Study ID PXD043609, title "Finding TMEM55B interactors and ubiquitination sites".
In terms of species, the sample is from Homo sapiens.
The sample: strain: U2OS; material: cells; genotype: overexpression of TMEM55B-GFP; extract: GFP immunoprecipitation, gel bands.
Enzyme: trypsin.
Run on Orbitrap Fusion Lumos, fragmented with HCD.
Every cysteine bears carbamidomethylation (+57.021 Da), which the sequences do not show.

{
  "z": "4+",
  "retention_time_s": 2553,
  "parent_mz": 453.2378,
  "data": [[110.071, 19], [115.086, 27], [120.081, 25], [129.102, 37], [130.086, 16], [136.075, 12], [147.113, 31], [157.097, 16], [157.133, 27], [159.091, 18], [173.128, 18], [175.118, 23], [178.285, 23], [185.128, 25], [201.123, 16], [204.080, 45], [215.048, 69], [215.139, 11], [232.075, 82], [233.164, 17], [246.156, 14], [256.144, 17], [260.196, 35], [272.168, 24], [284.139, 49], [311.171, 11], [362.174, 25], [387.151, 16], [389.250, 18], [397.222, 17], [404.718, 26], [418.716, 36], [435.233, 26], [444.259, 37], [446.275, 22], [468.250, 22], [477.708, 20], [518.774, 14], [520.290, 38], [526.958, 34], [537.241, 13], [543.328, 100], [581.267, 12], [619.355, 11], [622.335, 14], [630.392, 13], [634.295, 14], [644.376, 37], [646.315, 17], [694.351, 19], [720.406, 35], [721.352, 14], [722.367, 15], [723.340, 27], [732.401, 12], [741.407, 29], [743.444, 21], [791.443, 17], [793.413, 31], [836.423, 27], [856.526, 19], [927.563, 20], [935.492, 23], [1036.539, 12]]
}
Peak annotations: y1 = 147.113, y2 = 260.196, y3 = 446.275, y4 = 543.328, y4^2+ = 272.168, y5 = 644.376, y6 = 743.444, y7 = 856.526, y8 = 927.563, y13^2+ = 741.407, y14^3+ = 526.958, b2 = 232.075, b9^2+ = 477.708, y1-H2O = 129.102, y1-NH3 = 130.086, y13-H2O^2+ = 732.401, a2 = 204.080, PSSD internal = 387.151, PWL internal = 397.222, imm(H) = 110.071, imm(W) = 159.091
Putative peptide: ACPSSDKHALVTPWLK (prob. 0.99)
Modifications: only the fixed ones; Theoretical neutral mass: 1808.9243 Da; Precursor mass error: -1.2 ppm; Backbone bonds with an ion: 10 of 15; Protein match: E3 ubiquitin-protein ligase listerin (LTN1, O94822); Residues: 722-737; Species: Homo sapiens; Measured neutral mass: 1808.922 Da; Order not shown by the fragments: A1-C2, S4-H8